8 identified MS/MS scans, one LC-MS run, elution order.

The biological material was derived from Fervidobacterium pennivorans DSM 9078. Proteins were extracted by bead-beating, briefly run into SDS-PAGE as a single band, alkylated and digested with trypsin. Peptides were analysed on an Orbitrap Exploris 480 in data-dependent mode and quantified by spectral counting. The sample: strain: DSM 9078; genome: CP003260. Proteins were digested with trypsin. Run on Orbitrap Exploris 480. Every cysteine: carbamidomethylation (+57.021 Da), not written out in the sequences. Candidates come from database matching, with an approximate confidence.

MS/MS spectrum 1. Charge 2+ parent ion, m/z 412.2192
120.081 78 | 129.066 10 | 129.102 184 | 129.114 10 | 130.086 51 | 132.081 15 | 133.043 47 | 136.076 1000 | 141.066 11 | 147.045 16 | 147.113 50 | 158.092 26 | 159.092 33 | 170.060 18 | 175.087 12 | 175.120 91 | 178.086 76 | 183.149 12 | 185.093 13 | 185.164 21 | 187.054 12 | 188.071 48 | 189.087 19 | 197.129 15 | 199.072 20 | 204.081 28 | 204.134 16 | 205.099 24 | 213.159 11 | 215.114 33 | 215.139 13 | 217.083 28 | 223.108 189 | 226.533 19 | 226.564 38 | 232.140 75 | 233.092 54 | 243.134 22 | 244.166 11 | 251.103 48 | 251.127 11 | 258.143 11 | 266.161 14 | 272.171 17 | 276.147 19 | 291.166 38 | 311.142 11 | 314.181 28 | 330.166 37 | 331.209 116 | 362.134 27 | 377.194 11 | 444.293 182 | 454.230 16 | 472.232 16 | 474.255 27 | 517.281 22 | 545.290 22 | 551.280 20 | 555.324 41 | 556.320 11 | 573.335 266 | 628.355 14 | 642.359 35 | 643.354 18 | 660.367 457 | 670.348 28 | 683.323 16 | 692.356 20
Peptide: YSELVGR
Probability: 0.99
Other candidates: n/a
Backbone bonds with an ion: 6 of 6
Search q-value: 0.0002
Neutral mass: 822.424 Da
Ions assigned:
129.114: imm. R
136.076: imm. Y
158.092: y1-NH3
175.120: y1
185.164: int(LV-CO)
189.087: int(SE-CO)
199.072: int(SE-H2O)
213.159: int(LV)
215.114: y2-NH3
215.139: int(EL-CO)
217.083: int(SE)
223.108: a2
232.140: y2
233.092: b2-H2O
243.134: int(EL)
251.103: b2
314.181: y3-NH3
330.166: int(SEL)
331.209: y3
362.134: b3-H2O
444.293: y4
555.324: y5-H2O
573.335: y5
642.359: y6-H2O
660.367: y6
Another precursor seems to contribute: WREPNPYSGK, charge 3, m/z 411.87; its peaks: y1 147.113, y2 204.134, y3 291.166, y4 454.230, b3 472.232, y5 551.280, b5 683.323

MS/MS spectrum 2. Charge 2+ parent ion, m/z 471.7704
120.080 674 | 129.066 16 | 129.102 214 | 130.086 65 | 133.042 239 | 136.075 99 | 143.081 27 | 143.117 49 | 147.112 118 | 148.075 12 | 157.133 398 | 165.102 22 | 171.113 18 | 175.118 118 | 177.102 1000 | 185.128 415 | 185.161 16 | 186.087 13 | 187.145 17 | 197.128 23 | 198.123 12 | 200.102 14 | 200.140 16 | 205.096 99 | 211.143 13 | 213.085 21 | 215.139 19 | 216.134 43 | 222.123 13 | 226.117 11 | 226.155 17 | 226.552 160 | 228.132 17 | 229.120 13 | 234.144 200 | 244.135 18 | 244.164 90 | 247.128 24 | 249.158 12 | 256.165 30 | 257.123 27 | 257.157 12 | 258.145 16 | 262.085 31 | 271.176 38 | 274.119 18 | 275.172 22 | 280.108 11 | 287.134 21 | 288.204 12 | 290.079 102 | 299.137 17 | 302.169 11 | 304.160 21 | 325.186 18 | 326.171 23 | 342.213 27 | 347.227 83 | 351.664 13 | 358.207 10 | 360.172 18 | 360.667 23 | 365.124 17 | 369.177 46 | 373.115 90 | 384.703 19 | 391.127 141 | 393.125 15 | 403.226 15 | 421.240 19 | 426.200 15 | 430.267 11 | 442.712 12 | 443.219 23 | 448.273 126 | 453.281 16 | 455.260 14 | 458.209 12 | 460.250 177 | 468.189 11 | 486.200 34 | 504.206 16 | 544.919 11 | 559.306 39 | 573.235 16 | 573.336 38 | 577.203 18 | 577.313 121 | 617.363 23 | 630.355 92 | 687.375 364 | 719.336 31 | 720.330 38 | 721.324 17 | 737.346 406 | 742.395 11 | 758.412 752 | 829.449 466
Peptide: IAAGGIGVER
Probability: 0.99
Other candidates: n/a
Backbone bonds with an ion: 9 of 9
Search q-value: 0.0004
Neutral mass: 941.526 Da
Ions assigned:
157.133: a2
175.118: y1
185.128: b2
186.087: int(AGG)
200.102: int(AAG)
228.132: int(GGI)
256.165: b3
257.123: int(AAGG)
287.134: y2-NH3
304.160: y2
403.226: y3
443.219: y4-NH3
460.250: y4
573.336: y5
630.355: y6
687.375: y7
758.412: y8
829.449: y9
Another precursor seems to contribute: GFCETLSK, charge 2, m/z 471.22; its peaks: y1 147.112, b2 205.096, y2 234.144, y3 347.227, b3 365.124, y4 448.273, y5 577.313, y6 737.346

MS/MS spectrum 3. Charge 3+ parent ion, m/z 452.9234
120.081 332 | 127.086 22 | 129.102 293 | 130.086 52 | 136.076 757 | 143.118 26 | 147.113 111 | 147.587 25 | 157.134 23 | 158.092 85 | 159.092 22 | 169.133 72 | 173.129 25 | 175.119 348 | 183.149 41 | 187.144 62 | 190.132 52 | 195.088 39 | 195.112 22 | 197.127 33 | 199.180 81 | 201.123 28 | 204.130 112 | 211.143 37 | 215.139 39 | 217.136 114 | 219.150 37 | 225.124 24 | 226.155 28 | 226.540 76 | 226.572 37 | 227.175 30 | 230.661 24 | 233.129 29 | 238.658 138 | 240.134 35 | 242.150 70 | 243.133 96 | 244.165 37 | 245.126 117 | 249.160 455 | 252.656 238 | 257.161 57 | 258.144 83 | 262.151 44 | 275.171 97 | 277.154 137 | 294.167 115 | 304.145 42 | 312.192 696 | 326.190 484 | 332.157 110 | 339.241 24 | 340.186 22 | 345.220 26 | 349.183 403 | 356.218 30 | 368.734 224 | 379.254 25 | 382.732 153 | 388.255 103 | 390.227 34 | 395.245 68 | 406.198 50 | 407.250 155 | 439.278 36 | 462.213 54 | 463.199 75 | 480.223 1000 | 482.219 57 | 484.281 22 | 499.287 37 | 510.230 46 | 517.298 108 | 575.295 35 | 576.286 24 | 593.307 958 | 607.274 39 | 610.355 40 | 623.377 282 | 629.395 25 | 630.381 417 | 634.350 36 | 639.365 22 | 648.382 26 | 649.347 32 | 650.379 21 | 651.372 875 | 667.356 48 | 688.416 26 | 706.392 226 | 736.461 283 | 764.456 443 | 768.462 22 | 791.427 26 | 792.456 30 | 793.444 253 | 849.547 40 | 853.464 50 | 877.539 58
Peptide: HRLPFIIMSSR
Probability: 0.99
Other candidates: n/a
Backbone bonds with an ion: 10 of 10
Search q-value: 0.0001
Neutral mass: 1355.748 Da
Ions assigned:
120.081: imm. F
147.587: b2++
158.092: y1-NH3
175.119: y1
183.149: int(LP-CO)
199.180: int(II-CO)
204.130: b3++
211.143: int(LP)
227.175: int(II)
245.126: y2-NH3
252.656: b4++
262.151: y2
294.167: b2
326.190: b5++
332.157: y3-NH3
349.183: y3
379.254: a3
382.732: b6++
390.227: b3-NH3
407.250: b3
439.278: b7++
462.213: y4-H2O
463.199: y4-NH3
480.223: y4
575.295: y5-H2O
576.286: y5-NH3
593.307: y5
610.355: y10++
623.377: a5
634.350: b5-NH3
651.372: b5
706.392: y6
736.461: a6
764.456: b6
849.547: a7
853.464: y7
877.539: b7

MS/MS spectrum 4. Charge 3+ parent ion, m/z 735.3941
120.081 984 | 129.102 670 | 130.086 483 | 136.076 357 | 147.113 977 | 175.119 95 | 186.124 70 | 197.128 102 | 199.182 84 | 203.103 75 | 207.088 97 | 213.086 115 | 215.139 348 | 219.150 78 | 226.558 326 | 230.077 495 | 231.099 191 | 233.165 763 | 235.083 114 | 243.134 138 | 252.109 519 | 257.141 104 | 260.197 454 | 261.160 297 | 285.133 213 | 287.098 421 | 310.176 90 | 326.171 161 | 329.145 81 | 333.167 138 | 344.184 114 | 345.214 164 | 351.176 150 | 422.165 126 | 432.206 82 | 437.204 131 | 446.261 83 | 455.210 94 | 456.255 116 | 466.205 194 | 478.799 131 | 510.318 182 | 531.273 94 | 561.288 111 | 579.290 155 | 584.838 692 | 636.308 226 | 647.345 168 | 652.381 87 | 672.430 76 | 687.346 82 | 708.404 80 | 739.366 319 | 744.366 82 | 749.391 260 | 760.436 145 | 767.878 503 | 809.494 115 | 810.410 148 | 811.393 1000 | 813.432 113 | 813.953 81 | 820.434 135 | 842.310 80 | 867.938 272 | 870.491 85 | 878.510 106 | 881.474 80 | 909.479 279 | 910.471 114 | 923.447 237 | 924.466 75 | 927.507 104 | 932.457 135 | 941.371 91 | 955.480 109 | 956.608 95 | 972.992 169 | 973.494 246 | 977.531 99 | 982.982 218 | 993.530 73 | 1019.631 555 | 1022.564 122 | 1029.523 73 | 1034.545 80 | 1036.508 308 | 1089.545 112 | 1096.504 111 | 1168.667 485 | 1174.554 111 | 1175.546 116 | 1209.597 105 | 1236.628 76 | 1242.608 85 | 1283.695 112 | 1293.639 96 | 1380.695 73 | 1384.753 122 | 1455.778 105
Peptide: HNVDLGLATDPDADRVGVVIK
Probability: 0.99
Other candidates: n/a
Backbone bonds with an ion: 13 of 20
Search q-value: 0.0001
Neutral mass: 2203.160 Da
Ions assigned:
129.102: y1-H2O
130.086: y1-NH3
147.113: y1
235.083: b2-NH3
252.109: b2
260.197: y2
329.145: int(NVD)
333.167: b3-H2O
351.176: b3
466.205: b4
478.799: y9++
561.288: b5-H2O
579.290: b5
584.838: y11++
636.308: b6
749.391: b7
813.432: y16++
820.434: b8
923.447: b18++
927.507: y18++
956.608: y9
972.992: b19++
973.494: b19++ isotope
1029.523: b20++
1036.508: b10
1168.667: y11
1283.695: y12
1384.753: y13
1455.778: y14
Another precursor seems to contribute: ELTEISGPSGNEDAVREYIK, charge 3, m/z 736.37; its peaks: b2 243.134, b3 344.184, y5 708.404, y7 878.510, y8 993.530, y10 1236.628, y11 1293.639

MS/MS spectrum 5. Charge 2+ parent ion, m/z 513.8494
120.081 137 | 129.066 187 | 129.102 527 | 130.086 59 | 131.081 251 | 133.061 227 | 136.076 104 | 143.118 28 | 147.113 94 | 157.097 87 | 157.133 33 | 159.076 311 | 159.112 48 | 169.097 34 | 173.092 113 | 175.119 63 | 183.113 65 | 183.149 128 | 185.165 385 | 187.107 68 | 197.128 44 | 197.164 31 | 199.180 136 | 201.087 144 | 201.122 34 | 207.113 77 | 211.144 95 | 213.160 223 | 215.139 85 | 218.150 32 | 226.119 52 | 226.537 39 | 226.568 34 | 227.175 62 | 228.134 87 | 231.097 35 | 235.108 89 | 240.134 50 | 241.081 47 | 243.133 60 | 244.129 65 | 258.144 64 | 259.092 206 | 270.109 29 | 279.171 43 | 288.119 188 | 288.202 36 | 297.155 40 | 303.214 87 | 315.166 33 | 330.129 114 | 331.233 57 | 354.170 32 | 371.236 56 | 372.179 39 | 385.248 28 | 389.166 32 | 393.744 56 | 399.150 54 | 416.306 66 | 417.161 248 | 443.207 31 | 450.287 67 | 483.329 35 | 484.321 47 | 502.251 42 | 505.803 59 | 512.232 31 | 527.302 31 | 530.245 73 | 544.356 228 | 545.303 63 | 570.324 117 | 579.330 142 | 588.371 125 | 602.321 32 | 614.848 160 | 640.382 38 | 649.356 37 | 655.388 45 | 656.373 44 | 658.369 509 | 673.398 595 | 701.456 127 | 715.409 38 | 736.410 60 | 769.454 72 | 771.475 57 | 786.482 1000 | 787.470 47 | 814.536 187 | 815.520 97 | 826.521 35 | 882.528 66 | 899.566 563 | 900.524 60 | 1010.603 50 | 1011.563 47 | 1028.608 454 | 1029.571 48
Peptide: VIIISAVLAK
Probability: 0.90
Other candidates: n/a
Backbone bonds with an ion: 6 of 9
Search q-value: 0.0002
Neutral mass: 1025.684 Da
Ions assigned:
129.102: y1-H2O
130.086: y1-NH3
147.113: y1
185.165: a2
201.122: y2-NH3
213.160: b2
218.150: y2
331.233: y3
588.371: y6
701.456: y7
814.536: y8

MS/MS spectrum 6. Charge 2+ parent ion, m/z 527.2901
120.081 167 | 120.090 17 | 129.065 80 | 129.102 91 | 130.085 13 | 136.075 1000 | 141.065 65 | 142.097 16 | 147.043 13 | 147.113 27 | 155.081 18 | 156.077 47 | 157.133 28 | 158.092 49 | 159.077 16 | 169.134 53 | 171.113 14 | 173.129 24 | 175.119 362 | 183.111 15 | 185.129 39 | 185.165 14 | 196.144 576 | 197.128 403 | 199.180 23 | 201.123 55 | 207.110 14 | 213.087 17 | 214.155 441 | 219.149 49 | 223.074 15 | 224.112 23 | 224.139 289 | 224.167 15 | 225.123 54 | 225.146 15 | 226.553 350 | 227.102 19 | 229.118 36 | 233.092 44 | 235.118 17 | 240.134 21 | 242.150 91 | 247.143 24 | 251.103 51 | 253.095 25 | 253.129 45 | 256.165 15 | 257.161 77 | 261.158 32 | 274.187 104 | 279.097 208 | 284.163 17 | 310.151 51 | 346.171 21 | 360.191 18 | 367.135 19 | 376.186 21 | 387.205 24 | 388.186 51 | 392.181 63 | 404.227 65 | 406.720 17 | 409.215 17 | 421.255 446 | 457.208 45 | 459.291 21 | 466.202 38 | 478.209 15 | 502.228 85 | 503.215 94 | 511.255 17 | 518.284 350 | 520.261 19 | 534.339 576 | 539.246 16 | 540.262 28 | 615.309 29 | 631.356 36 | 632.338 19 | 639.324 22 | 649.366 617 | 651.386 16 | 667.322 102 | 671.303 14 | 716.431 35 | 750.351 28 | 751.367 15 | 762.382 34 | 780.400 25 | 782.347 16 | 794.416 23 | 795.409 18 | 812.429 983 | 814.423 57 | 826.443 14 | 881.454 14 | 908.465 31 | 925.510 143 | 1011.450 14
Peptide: QLYDIFVR
Probability: 0.99
Other candidates: n/a
Backbone bonds with an ion: 7 of 7
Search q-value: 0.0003
Neutral mass: 1052.566 Da
Ions assigned:
120.081: imm. F
136.075: imm. Y
158.092: y1-NH3
175.119: y1
201.123: int(DI-CO)
214.155: a2
219.149: int(FV-CO)
224.139: b2-H2O
225.123: b2-NH3
229.118: int(DI)
242.150: b2
247.143: int(FV)
251.103: int(YD-CO)
257.161: y2-NH3
261.158: int(IF)
274.187: y2
279.097: int(YD)
376.186: int(DIF)
387.205: b3-H2O
388.186: b3-NH3
392.181: int(LYD)
404.227: y3-NH3
406.720: y6++
421.255: y3
502.228: b4-H2O
503.215: b4-NH3
518.284: precursor-H2O++
534.339: y4
539.246: int(YDIF)
615.309: b5-H2O
631.356: y5-H2O
632.338: y5-NH3
649.366: y5
762.382: b6-H2O
794.416: y6-H2O
795.409: y6-NH3
812.429: y6
925.510: y7

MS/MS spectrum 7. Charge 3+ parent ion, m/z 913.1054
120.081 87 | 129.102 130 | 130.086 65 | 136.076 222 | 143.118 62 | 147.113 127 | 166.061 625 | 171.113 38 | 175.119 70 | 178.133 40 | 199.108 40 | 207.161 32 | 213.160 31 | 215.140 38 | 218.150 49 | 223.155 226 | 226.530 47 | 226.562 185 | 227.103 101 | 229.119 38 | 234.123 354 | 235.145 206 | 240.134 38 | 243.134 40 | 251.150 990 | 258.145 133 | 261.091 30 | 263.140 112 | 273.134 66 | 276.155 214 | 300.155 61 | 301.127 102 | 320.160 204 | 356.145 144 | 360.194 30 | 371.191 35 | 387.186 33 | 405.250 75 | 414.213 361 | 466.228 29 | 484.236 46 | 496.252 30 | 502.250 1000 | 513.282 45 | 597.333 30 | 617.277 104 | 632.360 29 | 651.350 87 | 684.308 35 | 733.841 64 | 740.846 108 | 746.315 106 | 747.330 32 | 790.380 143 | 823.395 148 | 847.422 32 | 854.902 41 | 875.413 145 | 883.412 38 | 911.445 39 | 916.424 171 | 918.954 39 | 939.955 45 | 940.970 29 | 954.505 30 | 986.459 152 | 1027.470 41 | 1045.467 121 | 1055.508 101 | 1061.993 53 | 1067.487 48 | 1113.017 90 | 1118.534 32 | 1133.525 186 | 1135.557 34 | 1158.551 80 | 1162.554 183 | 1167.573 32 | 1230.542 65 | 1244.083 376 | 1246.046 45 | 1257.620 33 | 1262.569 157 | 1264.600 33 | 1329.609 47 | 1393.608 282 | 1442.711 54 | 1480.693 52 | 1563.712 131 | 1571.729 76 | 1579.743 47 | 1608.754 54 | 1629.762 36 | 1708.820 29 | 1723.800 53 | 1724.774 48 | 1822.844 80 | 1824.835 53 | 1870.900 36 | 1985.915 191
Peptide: IHYVDASDRFFEVLEGIEDPEEK
Probability: 0.99
Other candidates: n/a
Backbone bonds with an ion: 16 of 22
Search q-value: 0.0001
Neutral mass: 2736.294 Da
Ions assigned:
120.081: imm. F
129.102: y1-H2O
130.086: y1-NH3
136.076: imm. Y
143.118: int(GI-CO)
147.113: y1
171.113: int(GI)
199.108: int(PE-CO)
213.160: int(VL)
215.140: int(LE-CO)
223.155: a2
227.103: int(PE)
229.119: int(EV)
243.134: int(LE)
251.150: b2
258.145: y2-H2O
273.134: int(HY-CO)
276.155: y2
300.155: int(LEG)
301.127: int(HY)
356.145: int(PEE)
387.186: y3-H2O
414.213: b3
484.236: y4-H2O
502.250: y4
513.282: b4
617.277: y5
740.846: b12++
746.315: y6
790.380: b13++
875.413: y22+++
911.445: b15++
916.424: y8
918.954: y15++
939.955: b16++
1045.467: y9
1055.508: y18++
1113.017: y19++
1118.534: b19++
1158.551: y10
1162.554: y20++
1244.083: y21++
1257.620: y11
1480.693: b12
1579.743: b13
Another precursor seems to contribute: YVGIMEFYGDTEFVR, charge 2, m/z 913.43; its peaks: y1 175.119, b2 263.140, b3 320.160, y5 651.350, y7 823.395, y8 986.459, y9 1133.525, y10 1262.569, y11 1393.608, y13 1563.712

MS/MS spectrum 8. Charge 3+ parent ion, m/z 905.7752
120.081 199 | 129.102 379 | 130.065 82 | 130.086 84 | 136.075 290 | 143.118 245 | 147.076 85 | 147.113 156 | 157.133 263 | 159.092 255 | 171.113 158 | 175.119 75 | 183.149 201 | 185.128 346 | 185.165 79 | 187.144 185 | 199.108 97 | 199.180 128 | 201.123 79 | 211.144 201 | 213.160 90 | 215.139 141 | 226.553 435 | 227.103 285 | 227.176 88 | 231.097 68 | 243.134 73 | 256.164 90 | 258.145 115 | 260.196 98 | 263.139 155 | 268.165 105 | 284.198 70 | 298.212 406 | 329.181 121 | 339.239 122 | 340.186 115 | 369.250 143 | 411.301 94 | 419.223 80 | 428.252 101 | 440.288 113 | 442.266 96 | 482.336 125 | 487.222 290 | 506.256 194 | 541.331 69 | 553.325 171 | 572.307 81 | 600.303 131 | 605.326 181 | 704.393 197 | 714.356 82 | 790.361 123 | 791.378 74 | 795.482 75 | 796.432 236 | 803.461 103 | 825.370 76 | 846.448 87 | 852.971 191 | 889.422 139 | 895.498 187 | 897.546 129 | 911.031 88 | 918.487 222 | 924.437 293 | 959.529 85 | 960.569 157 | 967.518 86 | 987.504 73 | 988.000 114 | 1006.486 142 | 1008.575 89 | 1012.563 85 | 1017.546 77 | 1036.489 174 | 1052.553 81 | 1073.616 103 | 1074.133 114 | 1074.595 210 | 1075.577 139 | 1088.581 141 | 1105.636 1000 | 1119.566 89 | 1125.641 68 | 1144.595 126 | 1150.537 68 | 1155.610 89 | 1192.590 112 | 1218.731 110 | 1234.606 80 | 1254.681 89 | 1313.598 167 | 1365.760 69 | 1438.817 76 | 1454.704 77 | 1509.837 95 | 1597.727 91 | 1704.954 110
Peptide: WLEQHMVPEYPLGVFVDKVGDEQ
Probability: 0.90
Other candidates: n/a
Backbone bonds with an ion: 9 of 22
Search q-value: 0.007
Neutral mass: 2714.304 Da
Ions assigned:
120.081: imm. F
136.075: imm. Y
147.076: y1
159.092: imm. W
790.361: y7
825.370: b6
889.422: y8
924.437: b7
1036.489: y9
1150.537: b9
1192.590: y11
1313.598: b10